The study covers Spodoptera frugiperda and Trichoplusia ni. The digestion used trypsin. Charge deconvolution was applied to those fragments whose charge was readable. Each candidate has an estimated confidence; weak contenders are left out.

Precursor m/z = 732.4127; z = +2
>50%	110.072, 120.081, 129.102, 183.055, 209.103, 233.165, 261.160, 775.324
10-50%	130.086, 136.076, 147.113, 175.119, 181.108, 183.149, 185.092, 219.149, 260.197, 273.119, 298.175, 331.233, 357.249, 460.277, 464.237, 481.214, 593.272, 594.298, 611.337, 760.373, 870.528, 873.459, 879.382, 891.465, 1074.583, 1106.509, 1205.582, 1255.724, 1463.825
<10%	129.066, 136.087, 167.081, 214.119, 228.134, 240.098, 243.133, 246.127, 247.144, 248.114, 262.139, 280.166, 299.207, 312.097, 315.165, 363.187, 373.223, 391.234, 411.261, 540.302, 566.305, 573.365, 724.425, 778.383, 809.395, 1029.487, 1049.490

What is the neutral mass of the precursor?
Mass (neutral) 1462.811 Da, computed as (m/z − 1.00728) × 2.

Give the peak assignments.
147.113 = y1 +K, 260.197 = y2 +L, 331.233 = y3 +A, 460.277 = y4 +E, 573.365 = y5 +I, 870.528 = y8 +PSL, 1255.724 = y12, 209.103 = b2 +HA, 481.214 = b5 +SNA, 594.298 = b6 +L, 778.383 = b8 +PS, 891.465 = b9 +L, 129.102 = y1-H2O, 130.086 = y1-NH3, 760.373 = b8-H2O, 873.459 = b9-H2O, 181.108 = a2, 566.305 = a6, 1463.825 = precursor, 273.119 = internal ASN, 280.166 = internal LPS-H2O, 298.175 = internal LPS, 411.261 = internal LPSL, 540.302 = internal PSLIE, 611.337 = internal PSLIEA, 110.072 = immonium H

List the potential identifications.
#1 HASNALPSLIEALK	confident, 99%

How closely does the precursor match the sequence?
The calculated m/z equals 732.4145; accordingly, the error equals -2.4 ppm.

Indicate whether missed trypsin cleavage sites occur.
None.